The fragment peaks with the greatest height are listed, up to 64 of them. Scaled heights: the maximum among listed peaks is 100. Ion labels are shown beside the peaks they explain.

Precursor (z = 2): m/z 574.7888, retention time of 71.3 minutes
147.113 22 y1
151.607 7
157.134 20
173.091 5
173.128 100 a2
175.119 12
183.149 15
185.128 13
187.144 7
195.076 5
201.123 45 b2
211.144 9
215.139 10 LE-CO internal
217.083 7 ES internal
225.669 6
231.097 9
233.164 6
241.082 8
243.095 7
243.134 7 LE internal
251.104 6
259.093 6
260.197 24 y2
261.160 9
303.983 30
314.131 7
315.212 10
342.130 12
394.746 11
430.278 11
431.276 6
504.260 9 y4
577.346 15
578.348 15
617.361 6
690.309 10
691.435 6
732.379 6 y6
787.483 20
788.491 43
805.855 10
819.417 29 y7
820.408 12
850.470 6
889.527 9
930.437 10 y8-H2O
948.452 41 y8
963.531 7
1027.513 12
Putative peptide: SLESDLEDLK
Est. probability: 99%
Lower-ranked matches: -
Mods: none
Chemical formula: C48H81N11O21
Intensity explained: 43%
Source protein: Lamin-B1 (LMNB1, A0AAA9TNY2)
Location: 158-167

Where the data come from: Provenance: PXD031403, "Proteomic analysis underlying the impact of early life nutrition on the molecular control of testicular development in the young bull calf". Sample from Bos taurus. Sample conditions: material: testes parenchyma. The sample was digested using trypsin. Fragmentation was carried out by HCD, with Q Exactive as the instrument.